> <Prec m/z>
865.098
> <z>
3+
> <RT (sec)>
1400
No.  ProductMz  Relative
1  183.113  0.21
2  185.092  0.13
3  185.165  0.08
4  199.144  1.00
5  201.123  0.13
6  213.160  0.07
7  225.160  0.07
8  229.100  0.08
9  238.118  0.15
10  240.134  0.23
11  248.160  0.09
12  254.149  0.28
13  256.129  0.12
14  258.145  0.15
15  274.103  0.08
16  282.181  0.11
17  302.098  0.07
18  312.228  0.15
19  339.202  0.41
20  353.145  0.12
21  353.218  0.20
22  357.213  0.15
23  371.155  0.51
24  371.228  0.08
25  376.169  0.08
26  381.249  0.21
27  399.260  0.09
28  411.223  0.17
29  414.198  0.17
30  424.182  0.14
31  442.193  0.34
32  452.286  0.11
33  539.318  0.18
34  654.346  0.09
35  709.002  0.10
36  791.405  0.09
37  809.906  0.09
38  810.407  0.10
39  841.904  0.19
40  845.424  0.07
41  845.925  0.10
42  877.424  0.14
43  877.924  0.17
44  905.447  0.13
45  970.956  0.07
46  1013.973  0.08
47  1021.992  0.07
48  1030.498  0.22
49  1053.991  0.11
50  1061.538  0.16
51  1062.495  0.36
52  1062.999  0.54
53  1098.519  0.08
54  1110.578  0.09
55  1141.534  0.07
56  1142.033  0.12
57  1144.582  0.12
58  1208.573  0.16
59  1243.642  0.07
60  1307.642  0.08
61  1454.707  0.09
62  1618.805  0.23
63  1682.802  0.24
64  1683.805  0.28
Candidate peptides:
- VVISAPSADAPMFVM(ox)GVNHDKYTK: 0.99
Molecular formula: C115H181N29O35S2
Calculated monoisotopic mass: 2592.2716 Da
Bond coverage: 17 of 23
Protein: Glyceraldehyde-3-phosphate dehydrogenase (Cthe_0137, A3DBP9)
Observed mass: 2592.272 Da
Residues whose order the peaks leave open: S7-D9, P11-M12, G16-V17, T23-K24
What each peak is:
m/z 199.144: b2
m/z 238.118: internal SAP-H2O
m/z 248.160: y2
m/z 256.129: internal SAP
m/z 274.103: internal SAD
m/z 312.228: b3
m/z 371.155: internal PSAD
m/z 371.228: internal VISA
m/z 376.169: internal PMF
m/z 381.249: b4-H2O
m/z 399.260: b4
m/z 411.223: y3
m/z 442.193: internal PSADA
m/z 452.286: b5-H2O
m/z 539.318: y4
m/z 654.346: y5
m/z 791.405: y6
m/z 809.906: y14-CH4SO 2+
m/z 810.407: y14-CH4SO 2+ isotope
m/z 841.904: y14 2+
m/z 845.424: y15-CH4SO 2+
m/z 845.925: y15-CH4SO 2+ isotope
m/z 877.424: y15 2+
m/z 877.924: y15 2+ isotope
m/z 905.447: y7
m/z 1013.973: y18 2+
m/z 1030.498: y19-CH4SO 2+
m/z 1053.991: y19-NH3 2+
m/z 1061.538: y9
m/z 1062.495: y19 2+
m/z 1062.999: y19 2+ isotope
m/z 1141.534: y21 2+
m/z 1142.033: y21 2+ isotope
m/z 1208.573: y10
m/z 1243.642: y11-CH4SO
m/z 1307.642: y11
m/z 1454.707: y12
m/z 1618.805: y14-CH4SO
m/z 1682.802: y14
m/z 1683.805: y14 isotope

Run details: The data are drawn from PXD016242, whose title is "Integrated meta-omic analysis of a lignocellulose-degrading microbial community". Protease: trypsin. MS instrument: Q Exactive | fragmentation: HCD.